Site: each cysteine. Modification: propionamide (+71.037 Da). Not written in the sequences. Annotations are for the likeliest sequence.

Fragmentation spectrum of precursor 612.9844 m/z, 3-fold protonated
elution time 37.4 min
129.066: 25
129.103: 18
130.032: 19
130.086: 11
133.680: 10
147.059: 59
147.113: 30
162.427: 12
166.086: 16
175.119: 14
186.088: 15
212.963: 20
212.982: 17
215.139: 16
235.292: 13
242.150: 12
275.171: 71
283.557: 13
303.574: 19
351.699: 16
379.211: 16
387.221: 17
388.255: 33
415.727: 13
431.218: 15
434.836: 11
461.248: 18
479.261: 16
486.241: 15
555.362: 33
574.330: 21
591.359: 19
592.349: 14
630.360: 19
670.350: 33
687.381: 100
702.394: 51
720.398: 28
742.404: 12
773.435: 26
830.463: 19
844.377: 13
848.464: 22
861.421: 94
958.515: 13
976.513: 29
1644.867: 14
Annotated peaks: {"129.066": "int AG", "129.103": "y1-18", "130.086": "y1-17", "147.113": "y1", "186.088": "int GQ", "215.139": "a2", "242.150": "int LQ", "275.171": "y3", "351.699": "b6-18^2+", "379.211": "int HLQ", "387.221": "b7-18^2+", "388.255": "y4", "415.727": "b8-18^2+", "431.218": "y8^2+", "461.248": "b4-18", "479.261": "b4", "574.330": "b5-18", "592.349": "b5", "630.360": "y6", "670.350": "y7-17", "687.381": "y7", "702.394": "b6-18", "720.398": "b6", "773.435": "b7-18", "830.463": "b8-18", "848.464": "b8", "861.421": "y8", "958.515": "b9-18", "976.513": "b9"}
Peptide: EIVHLQAGQCGNQIGAK (prob. 50%) / EIVHIQAGQCGNQIGAK (prob. 50%)
The I/L forms fit the peaks equally well.
Precursor neutral mass: 1835.931 Da

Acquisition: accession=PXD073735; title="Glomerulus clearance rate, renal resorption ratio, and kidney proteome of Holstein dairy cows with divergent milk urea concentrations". Species: Bos taurus. Recorded for this sample: strain: German Holstein; material: kidney cortex and medulla; medium: total mixed ration, 15% crude protein. Digestion of the proteins employed trypsin. Run on Q Exactive HF.